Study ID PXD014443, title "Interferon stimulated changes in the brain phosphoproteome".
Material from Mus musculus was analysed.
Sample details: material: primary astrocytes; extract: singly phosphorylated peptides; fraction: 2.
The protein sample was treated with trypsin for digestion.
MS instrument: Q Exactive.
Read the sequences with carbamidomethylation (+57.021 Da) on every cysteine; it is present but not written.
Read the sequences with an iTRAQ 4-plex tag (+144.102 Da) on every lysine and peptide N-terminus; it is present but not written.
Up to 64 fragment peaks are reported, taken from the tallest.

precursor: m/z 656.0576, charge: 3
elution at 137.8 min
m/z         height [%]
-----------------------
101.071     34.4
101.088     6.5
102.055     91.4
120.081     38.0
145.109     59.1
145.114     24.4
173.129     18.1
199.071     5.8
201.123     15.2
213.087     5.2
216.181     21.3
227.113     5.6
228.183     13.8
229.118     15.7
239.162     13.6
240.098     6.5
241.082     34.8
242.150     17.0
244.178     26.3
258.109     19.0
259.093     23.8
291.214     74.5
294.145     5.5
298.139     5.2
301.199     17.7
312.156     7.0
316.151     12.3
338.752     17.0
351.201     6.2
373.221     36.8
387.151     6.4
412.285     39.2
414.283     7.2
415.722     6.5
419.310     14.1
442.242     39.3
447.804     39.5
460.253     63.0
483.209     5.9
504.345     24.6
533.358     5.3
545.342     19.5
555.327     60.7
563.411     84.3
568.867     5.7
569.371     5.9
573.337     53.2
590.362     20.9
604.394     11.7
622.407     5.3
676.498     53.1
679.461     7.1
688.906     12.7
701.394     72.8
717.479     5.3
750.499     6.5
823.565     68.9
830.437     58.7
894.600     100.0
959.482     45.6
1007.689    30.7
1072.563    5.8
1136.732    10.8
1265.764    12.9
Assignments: 291.214 y1 +K, 563.411 y2 +K, 676.498 y3 +L, 338.752 y3^2+, 823.565 y4 +F, 412.285 y4^2+, 894.600 y5 +A, 447.804 y5^2+, 1007.689 y6 +I, 504.345 y6^2+, 1136.732 y7 +E, 568.867 y7^2+, 1265.764 y8 +E, 244.178 b1 +V, 373.221 b2 +E, 460.253 b3 +S, 573.337 b4 +L, 701.394 b5 +Q, 830.437 b6 +E, 959.482 b7 +E, 1072.563 b8 +I, 688.906 y9-NH3^2+, 442.242 b3-H2O, 555.327 b4-H2O, 216.181 a1, 545.342 a4, 173.129 int SL-CO, 201.123 int SL, 240.098 int QE-H2O, 241.082 int EE-H2O, 242.150 int LQ, 258.109 int QE, 259.093 int EE, 387.151 int QEE, 533.358 int FLK, 604.394 int AFLK, 101.071 imm. Q, 102.055 imm. E, 120.081 imm. F, 145.109 cleaved tag, 569.371 y7^2+ iso1
Best hit: VESLQEEIAFLKK [very strong, 99%]
PTMs: only the fixed ones; Calculated monoisotopic mass: 1965.1512 Da; Precursor error: -0.1 ppm; Explained intensity: 87%; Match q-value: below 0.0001; Measured neutral mass: 1965.151 Da; Residues whose order the peaks leave open: none